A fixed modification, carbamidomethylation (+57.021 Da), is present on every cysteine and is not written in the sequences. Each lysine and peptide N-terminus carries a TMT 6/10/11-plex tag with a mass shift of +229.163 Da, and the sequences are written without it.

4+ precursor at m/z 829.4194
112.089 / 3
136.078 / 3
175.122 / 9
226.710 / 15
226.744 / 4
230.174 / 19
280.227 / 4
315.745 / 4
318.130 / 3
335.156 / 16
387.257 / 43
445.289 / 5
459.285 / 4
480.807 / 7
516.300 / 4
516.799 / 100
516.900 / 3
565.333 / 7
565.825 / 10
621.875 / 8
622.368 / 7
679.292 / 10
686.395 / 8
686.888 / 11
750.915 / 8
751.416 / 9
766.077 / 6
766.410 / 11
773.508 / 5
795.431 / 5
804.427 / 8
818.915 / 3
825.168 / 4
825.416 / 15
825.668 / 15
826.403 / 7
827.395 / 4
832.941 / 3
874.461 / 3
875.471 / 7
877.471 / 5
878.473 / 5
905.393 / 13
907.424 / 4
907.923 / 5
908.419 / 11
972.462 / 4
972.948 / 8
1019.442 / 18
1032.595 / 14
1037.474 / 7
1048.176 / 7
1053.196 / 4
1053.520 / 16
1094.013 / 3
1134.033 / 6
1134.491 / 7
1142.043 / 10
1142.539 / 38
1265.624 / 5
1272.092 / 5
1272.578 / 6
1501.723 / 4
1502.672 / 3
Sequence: KADGSDPLEEYCKDNPETNECR, 0.99
Modified residues: only the fixed ones; Elemental formula: C129[13C]12H223N34[15N]3O50S2; Calculated monoisotopic mass: 3313.5800 Da; Precursor mass error: +20.7 ppm; Matched intensity: 65%; Bonds covered: 14 of 21; Observed mass: 3313.648 Da; Order taken from the database: K1-D3, G4-S5, C12-K13, P16-E17, T18-E20
Assigned peaks: 516.799 = b6²⁺, 387.257 = b3²⁺, 230.174 = cleaved tag, 1019.442 = y8, 335.156 = y2, 825.416 = parent-NH3⁴⁺ iso1, 825.668 = parent-NH3⁴⁺ iso2, 1032.595 = b6, 905.393 = y7, 686.888 = b9²⁺ iso1, 766.410 = b14³⁺ iso1, 679.292 = y5, 1142.043 = y16²⁺, 751.416 = b10²⁺ iso1, 175.122 = y1, 686.395 = b9²⁺, 750.915 = b10²⁺, 972.948 = y13²⁺ iso1, 621.875 = b8²⁺, 826.403 = y11²⁺, 622.368 = b8²⁺ iso1, 1134.491 = y9, 565.333 = b7²⁺, 766.077 = b14³⁺, 773.508 = b3, 907.923 = y12²⁺, 459.285 = b5²⁺, 825.168 = parent-NH3⁴⁺, 972.462 = y13²⁺, 318.130 = y2-NH3, 136.078 = imm Y, 112.089 = imm R-NH3

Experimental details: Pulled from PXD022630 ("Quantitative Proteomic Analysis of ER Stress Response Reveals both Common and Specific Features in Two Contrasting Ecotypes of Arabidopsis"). Sample species: Arabidopsis thaliana. Protein cleavage by trypsin. The fragmentation method was HCD, and the measurements were made on Q Exactive.